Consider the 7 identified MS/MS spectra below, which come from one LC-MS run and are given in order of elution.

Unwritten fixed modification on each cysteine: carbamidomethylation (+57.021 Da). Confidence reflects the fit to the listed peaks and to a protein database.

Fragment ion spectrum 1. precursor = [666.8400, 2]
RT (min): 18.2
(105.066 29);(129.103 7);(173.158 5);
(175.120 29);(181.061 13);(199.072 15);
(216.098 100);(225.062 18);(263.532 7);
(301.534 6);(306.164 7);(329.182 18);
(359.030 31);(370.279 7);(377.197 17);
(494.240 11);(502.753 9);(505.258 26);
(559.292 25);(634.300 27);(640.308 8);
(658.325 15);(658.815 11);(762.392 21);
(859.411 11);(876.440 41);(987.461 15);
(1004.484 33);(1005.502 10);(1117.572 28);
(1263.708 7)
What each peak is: 175.120: y1 +R | 306.164: y2 +M | 377.197: y3 +A | 505.258: y4 +Q | 634.300: y5 +E | 762.392: y6 +K | 876.440: y7 +N | 1004.484: y8 +Q | 502.753: y8^2 | 1117.572: y9 +L | 559.292: y9^2 | 216.098: b2 +SQ | 329.182: b3 +L | 859.411: y7-NH3 | 987.461: y8-NH3 | 494.240: y8-NH3^2 | 199.072: b2-NH3 | 658.325: p-NH3^2
Top hit: SQLQNKEQAMR
Certainty: very high, 99%
Runners-up: n/a
Molecular formula: C53H93N19O19S
Calculated mass: 1331.6616 Da
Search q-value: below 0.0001
Measured neutral mass: 1331.665 Da

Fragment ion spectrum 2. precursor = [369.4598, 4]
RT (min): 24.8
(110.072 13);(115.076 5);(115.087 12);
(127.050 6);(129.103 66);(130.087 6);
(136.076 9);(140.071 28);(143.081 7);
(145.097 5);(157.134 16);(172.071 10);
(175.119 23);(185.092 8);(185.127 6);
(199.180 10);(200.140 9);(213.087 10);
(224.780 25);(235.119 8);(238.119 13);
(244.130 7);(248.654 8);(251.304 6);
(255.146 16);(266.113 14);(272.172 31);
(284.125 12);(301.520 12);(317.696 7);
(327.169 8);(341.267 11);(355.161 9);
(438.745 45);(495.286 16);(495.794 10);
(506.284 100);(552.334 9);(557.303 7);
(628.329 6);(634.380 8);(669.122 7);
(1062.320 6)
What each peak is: 175.119: y1 +R | 272.172: y2 +P | 506.284: y4 +PH | 634.380: y5 +K | 317.696: y5^2 | 438.745: y8^2 +GNA | 495.286: y9^2 +L | 255.146: y2-NH3 | 213.087: b2-H2O | 284.125: b3-H2O | 355.161: b4-H2O | 115.087: AA-CO internal | 143.081: AA internal | 172.071: GN internal | 200.140: AK internal | 235.119: PH internal | 244.130: TAA internal | 110.072: immonium H
Top hit: ETAALLGNAKPHPR
Certainty: high, 90%
Runners-up: n/a
Molecular formula: C64H107N21O19
Calculated mass: 1473.8052 Da
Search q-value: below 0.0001
Measured neutral mass: 1473.810 Da

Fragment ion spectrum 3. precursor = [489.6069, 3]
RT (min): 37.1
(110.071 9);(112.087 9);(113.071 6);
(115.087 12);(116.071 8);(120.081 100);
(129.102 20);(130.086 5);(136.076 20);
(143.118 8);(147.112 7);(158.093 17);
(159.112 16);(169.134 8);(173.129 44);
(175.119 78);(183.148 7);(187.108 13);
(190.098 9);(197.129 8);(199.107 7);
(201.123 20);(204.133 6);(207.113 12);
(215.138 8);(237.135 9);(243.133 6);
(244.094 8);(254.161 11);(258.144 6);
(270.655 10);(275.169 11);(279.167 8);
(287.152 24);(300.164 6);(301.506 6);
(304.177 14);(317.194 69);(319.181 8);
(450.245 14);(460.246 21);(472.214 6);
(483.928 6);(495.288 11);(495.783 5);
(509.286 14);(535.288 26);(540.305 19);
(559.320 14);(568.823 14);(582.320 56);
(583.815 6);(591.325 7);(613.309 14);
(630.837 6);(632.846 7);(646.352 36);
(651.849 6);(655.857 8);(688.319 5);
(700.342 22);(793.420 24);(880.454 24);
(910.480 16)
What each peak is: 175.119: y1 +R | 450.245: y3 +FQ | 613.309: y4 +Y | 700.342: y5 +S | 910.480: y7 +PL | 582.320: y9^2 +PR | 304.177: b2 +FR | 279.167: b4^2 +PR | 509.286: b8^2 | 158.093: y1-NH3 | 287.152: b2-NH3 | 540.305: b4-NH3 | 270.655: b4-NH3^2 | 319.181: b5-NH3^2 | 483.928: p-NH3^3 | 173.129: LS-CO internal | 201.123: LS internal | 254.161: RP internal | 112.087: immonium R-NH3 | 120.081: immonium F | 136.076: immonium Y
Top hit: FRPRPLSYFQR
Certainty: very high, 99%
Runners-up: n/a
Molecular formula: C69H103N21O15
Calculated mass: 1465.7943 Da
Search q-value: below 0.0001
Measured neutral mass: 1465.799 Da
Another precursor seems to contribute: VSFSVGVER/2 at m/z 490.26, with 187.108: b2 | 559.320: y5 | 646.352: y6 | 793.420: y7 | 880.454: y8

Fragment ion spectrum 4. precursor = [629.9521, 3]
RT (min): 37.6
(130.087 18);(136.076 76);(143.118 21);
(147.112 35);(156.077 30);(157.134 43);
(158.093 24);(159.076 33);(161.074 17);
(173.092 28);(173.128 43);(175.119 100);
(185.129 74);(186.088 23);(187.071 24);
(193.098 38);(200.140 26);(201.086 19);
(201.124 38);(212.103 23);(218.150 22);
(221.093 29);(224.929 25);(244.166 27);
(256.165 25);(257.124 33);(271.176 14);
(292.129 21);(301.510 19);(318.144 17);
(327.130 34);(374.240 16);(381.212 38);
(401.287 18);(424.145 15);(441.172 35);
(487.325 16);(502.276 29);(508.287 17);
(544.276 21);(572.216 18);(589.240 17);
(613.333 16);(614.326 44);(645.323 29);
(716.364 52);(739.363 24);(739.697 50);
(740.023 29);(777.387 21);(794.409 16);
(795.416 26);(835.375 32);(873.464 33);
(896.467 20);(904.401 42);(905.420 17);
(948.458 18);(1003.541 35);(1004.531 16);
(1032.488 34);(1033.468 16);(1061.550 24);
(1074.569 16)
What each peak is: 147.112: y1 +K | 218.150: y2 +A | 381.212: y3 +Y | 544.276: y4 +Y | 645.323: y5 +T | 716.364: y6 +A | 1032.488: y10 | 130.087: y1-NH3 | 200.140: y2-H2O | 201.124: y2-NH3 | 136.076: immonium Y
Top hit: GVPNDNMQGAGMATYYAK
Certainty: high, 90%
Runners-up: n/a
Molecular formula: C80H122N22O27S2
Calculated mass: 1886.8291 Da
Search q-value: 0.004
Measured neutral mass: 1886.834 Da

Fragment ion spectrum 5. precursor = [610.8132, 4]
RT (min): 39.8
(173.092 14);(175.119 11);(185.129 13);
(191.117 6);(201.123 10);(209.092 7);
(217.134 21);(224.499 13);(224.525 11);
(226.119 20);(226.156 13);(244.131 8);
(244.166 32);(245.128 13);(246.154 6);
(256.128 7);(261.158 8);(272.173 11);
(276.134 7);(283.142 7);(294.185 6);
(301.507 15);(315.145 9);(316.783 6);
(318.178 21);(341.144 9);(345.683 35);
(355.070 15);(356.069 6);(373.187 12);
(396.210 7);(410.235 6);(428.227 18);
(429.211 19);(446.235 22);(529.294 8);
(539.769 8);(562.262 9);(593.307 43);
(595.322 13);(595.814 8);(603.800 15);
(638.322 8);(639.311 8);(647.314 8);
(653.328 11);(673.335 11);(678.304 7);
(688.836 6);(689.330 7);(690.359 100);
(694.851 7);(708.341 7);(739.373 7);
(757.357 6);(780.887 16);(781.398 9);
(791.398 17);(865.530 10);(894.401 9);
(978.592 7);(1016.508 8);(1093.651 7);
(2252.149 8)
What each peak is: 261.158: y2 +NK | 318.178: y3 +G | 446.235: y4 +Q | 593.307: y5 +F | 690.359: y6 +P | 345.683: y6^2 | 791.398: y7 +T | 396.210: y7^2 | 185.129: b2 +AI | 529.294: b5 +KDT | 539.769: b9^2 | 603.800: b10^2 +Q | 653.328: b11^2 +V | 739.373: b13^2 +TA | 244.131: y2-NH3 | 428.227: y4-H2O | 429.211: y4-NH3 | 673.335: y6-NH3 | 1016.508: y10-H2O | 410.235: b4-H2O | 694.851: b12-H2O^2 | 780.887: b14-H2O^2 | 781.398: b14-NH3^2 | 173.092: TA internal | 201.123: VT internal | 217.134: PF-CO internal | 245.128: PF internal | 276.134: FQ internal | 315.145: WQ internal | 373.187: PFQ internal | 678.304: PEHWQ internal
Top hit: AIKDTPEHWQVTATATPFQGNK
Certainty: very high, 99%
Runners-up: n/a
Molecular formula: C109H166N30O34
Calculated mass: 2439.2183 Da
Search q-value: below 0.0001
Measured neutral mass: 2439.224 Da

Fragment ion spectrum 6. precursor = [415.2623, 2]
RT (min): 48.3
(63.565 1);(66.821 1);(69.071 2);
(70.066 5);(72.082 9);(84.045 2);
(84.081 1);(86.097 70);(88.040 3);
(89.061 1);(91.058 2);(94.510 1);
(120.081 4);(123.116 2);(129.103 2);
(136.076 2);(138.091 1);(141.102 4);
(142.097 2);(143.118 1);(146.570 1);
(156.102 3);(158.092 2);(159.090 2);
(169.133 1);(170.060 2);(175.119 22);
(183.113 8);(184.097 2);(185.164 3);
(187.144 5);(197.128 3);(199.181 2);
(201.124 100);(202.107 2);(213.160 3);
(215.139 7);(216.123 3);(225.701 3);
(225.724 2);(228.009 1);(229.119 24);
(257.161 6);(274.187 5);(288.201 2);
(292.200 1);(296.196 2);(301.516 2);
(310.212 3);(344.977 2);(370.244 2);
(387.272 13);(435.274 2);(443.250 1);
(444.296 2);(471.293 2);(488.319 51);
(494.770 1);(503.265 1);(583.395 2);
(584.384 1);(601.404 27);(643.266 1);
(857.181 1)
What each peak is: 175.119: y1 +R | 274.187: y2 +V | 387.272: y3 +L | 488.319: y4 +T | 601.404: y5 +I | 229.119: b2 +DL | 443.250: b4 +IT | 158.092: y1-NH3 | 257.161: y2-NH3 | 370.244: y3-NH3 | 471.293: y4-NH3 | 583.395: y5-H2O | 292.200: y5-H2O^2 | 88.040: a1 | 201.124: a2 | 185.164: LV-CO internal | 187.144: IT-CO internal | 197.128: IT-H2O internal | 213.160: LV internal | 215.139: IT internal | 72.082: immonium V | 86.097: immonium L/I
Top hit: DLITLVR
Certainty: very high, 99%
Runners-up: n/a
Molecular formula: C37H68N10O11
Calculated mass: 828.5069 Da
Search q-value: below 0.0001
Measured neutral mass: 828.510 Da

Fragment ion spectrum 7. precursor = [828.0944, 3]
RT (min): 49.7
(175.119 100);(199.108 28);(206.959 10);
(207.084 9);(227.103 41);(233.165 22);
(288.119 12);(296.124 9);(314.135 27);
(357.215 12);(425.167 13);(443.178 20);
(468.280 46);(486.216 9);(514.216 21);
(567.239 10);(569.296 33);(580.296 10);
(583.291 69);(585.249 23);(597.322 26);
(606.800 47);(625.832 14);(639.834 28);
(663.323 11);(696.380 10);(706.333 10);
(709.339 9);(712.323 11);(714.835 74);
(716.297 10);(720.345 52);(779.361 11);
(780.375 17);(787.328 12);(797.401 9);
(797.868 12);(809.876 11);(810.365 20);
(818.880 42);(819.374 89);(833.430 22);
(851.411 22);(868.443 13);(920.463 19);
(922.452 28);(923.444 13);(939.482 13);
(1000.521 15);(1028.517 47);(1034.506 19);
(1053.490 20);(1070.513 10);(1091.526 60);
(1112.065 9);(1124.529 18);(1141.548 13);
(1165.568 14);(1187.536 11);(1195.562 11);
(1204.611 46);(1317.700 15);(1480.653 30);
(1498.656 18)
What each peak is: 175.119: y1 +R | 663.323: y6 | 720.345: y7 +G | 833.430: y8 +L | 920.463: y9 +S | 1034.506: y10 +N | 1091.526: y11 +G | 1204.611: y12 +L | 1317.700: y13 +L | 1028.517: b10 | 1165.568: b11 +H | 583.291: b11^2 | 639.834: b12^2 +L | 696.380: b13^2 +L | 233.165: a2 | 1000.521: a10
Top hit: FLDAGDRGPVHLLGNSLGGAVCTR
Certainty: high, 90%
Runners-up: n/a
Molecular formula: C106H172N34O33S
Calculated mass: 2481.2547 Da
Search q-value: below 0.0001
Measured neutral mass: 2481.261 Da

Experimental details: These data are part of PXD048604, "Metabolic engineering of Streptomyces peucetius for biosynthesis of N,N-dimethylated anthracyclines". The origin of the sample is Streptomyces peucetius subsp. caesius. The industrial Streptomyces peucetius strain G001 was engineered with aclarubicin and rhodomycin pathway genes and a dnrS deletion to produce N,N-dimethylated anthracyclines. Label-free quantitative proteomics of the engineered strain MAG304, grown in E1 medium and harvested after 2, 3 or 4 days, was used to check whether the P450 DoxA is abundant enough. The proteins underwent trypsin digestion. How were the spectra acquired? On Q Exactive HF, using HCD.